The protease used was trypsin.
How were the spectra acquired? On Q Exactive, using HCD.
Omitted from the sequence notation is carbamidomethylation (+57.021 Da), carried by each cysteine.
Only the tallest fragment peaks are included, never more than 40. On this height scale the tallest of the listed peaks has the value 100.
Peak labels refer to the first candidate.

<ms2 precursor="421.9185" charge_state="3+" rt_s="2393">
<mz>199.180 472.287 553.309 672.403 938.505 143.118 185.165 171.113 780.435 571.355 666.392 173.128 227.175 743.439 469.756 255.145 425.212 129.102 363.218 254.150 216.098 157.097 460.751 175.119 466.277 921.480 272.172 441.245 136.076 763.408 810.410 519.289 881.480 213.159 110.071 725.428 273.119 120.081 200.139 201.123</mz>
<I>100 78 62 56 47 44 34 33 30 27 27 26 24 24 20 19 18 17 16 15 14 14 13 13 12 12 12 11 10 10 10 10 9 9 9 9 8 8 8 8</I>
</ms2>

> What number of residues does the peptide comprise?
11 residues long.

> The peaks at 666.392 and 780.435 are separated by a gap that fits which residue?
The spacing of 114.043 matches asparagine (N), whose residue mass is 114.043.

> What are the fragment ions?
mz,ion
466.277,y3
553.309,y4
666.392,y5
780.435,y6
881.480,y7
441.245,y7++
938.505,y8
469.756,y8++
519.289,y9++
227.175,b2
129.102,y1-H2O
763.408,y6-NH3
921.480,y8-NH3
460.751,y8-H2O++
199.180,a2
157.097,internal-VG
173.128,internal-LS-CO
185.165,internal-LV-CO
201.123,internal-LS
213.159,internal-LV
216.098,internal-TN
273.119,internal-GTN
136.076,imm Y

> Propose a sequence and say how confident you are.
LLVGTNLSYRK - 99%

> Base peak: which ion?
m/z 199.180 is identified as a2, representing the first 2 residues (LL), charge 1+, minus CO.